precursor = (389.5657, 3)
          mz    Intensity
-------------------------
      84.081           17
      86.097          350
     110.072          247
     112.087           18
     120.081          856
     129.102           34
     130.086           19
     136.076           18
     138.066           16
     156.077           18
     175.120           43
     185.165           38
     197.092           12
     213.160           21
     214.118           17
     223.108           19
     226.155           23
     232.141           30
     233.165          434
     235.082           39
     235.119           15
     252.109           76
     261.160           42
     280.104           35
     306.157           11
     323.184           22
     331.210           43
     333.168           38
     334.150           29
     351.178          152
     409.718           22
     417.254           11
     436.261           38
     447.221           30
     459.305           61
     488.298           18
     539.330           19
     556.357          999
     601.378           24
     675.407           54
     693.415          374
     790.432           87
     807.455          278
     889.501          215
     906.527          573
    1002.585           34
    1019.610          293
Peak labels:
175.12 y1 +R
232.14 y2 +G
331.21 y3 +V
459.31 y4 +K
556.36 y5 +P
693.42 y6 +H
807.46 y7 +N
906.53 y8 +V
1019.61 y9 +I
261.16 b2 +FI
539.33 y5-NH3
790.43 y7-NH3
889.50 y8-NH3
1002.59 y9-NH3
233.17 a2
185.17 int IV-CO
213.16 int IV
214.12 int VN
226.16 int PK
235.12 int HP
252.11 int NH
351.18 int VNH
84.08 imm. K-NH3
86.10 imm. L/I
110.07 imm. H
112.09 imm. R-NH3
120.08 imm. F
Likeliest peptide: FIVNHPKVGR
Match probability: 99%
PTMs: none | Monoisotopic mass: 1165.6720 Da | Cleavages seen: 9 of 9 | Species: Homo sapiens

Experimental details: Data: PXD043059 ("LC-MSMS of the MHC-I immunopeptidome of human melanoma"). Species of origin: Homo sapiens. Conditions of this sample: extract: MHC class I immunoprecipitated peptides. Enzyme field: none; sample not digested. The spectra were recorded on orbitrap.